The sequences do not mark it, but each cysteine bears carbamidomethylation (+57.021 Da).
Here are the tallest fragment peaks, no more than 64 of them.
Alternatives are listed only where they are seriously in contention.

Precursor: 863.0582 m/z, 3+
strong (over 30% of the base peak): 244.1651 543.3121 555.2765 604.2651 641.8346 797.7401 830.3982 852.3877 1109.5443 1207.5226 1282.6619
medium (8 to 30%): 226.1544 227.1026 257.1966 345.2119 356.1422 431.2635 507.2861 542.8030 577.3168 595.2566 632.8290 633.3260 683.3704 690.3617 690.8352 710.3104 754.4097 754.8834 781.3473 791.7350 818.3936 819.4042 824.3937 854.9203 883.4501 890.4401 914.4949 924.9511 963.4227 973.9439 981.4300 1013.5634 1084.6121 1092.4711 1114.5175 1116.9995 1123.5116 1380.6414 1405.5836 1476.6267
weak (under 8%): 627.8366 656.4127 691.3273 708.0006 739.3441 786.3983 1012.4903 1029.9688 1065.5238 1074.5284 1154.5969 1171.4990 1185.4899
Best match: KKSSPKEEVAS(+79.97)EPEEAAS(+79.97)PTTPK (0.99)
Calculated monoisotopic mass: 2586.1503 Da | Matched intensity: 84% | Backbone bonds with an ion: 15 of 22 | Protein's organism: Mus musculus | Precursor neutral mass: 2586.153 Da | Order taken from the database: P5-K6, S11-E12, P19-T20, P22-K23
Fragment annotation: 830.3982 is prec-H3PO4+++, 244.1651 is y(2), 641.8346 is b(12)-H3PO4++, 543.3121 is y(5), 604.2651 is y(11)++, 1207.5226 is y(11), 1282.6619 is b(12)-H3PO4, 1109.5443 is y(11)-H3PO4, 555.2765 is y(11)-H3PO4++, 852.3877 is y(8), 1013.5634 is b(9), 781.3473 is y(7), 754.8834 is b(14)-H3PO4++, 345.2119 is y(3), 819.4042 is b(15)-H3PO4++, 542.8030 is b(10)++, 1084.6121 is b(10), 754.4097 is y(8)-H3PO4, 981.4300 is y(9), 683.3704 is y(7)-H3PO4, 854.9203 is b(16)-H3PO4++, 257.1966 is b(2), 226.1544 is y(2)-H2O, 507.2861 is b(9)++, 710.3104 is y(6), 1116.9995 is y(21)-H3PO4++, 1380.6414 is b(12), 227.1026 is internal EP, 883.4501 is y(9)-H3PO4, 914.4949 is b(8), 690.3617 is b(13)-H3PO4++, 963.4227 is y(9)-H2O, 431.2635 is b(4), 973.9439 is b(18)-H3PO4++, 1092.4711 is y(10)-H2O, 595.2566 is y(11)-H2O++, 1123.5116 is b(21)-H3PO4++, 356.1422 is internal EPE, 577.3168 is b(11)-H3PO4++, 890.4401 is b(17)-H3PO4++, 1405.5836 is y(13)-H3PO4, 1476.6267 is y(14)-H3PO4, 656.4127 is b(6), 1012.4903 is y(10)-H3PO4, 739.3441 is b(13)++, 1029.9688 is y(19)-H3PO4++

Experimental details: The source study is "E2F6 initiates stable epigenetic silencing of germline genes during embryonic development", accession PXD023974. Species sampled: Mus musculus. Recorded for this sample: strain: E14TG2a embryonic stem cells; material: nuclear extract; genotype: control (no tagged E2F6); treatment: anti-HA immunoprecipitation. Measurements were performed with Q Exactive Plus as the instrument.